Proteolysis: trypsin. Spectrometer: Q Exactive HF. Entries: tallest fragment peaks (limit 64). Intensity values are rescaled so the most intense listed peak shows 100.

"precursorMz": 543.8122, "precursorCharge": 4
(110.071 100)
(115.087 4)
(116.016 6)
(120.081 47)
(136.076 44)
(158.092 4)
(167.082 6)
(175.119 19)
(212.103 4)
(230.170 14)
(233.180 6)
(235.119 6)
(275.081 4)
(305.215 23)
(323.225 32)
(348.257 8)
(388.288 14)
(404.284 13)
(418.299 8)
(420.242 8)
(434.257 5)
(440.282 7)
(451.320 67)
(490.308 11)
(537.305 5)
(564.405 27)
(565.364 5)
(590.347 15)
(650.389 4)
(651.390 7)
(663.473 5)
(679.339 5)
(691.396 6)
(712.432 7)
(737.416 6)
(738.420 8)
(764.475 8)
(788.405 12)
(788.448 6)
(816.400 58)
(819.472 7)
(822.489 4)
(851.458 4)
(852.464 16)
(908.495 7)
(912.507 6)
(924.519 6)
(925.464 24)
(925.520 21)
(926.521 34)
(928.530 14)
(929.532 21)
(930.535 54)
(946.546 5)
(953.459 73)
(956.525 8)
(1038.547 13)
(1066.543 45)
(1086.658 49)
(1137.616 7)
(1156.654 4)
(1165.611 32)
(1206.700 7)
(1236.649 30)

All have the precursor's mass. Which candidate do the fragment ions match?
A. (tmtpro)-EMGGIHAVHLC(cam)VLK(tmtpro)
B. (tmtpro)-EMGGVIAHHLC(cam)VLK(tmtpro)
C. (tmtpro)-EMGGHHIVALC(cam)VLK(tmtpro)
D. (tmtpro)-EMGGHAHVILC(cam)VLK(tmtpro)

C = (tmtpro)-EMGGHHIVALC(cam)VLK(tmtpro).

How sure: firm, 99%
Marked peaks:
110.071,Imm-H
953.459,b6
451.320,y1
816.400,b5
1066.543,b7
1165.611,b8
1236.649,b9
564.405,y2
925.464,a6
305.215,intact tag
852.464,b13-H2O++
1038.547,a7
788.405,a5
1137.616,a8
679.339,b4
537.305,a2
663.473,y3
434.257,b1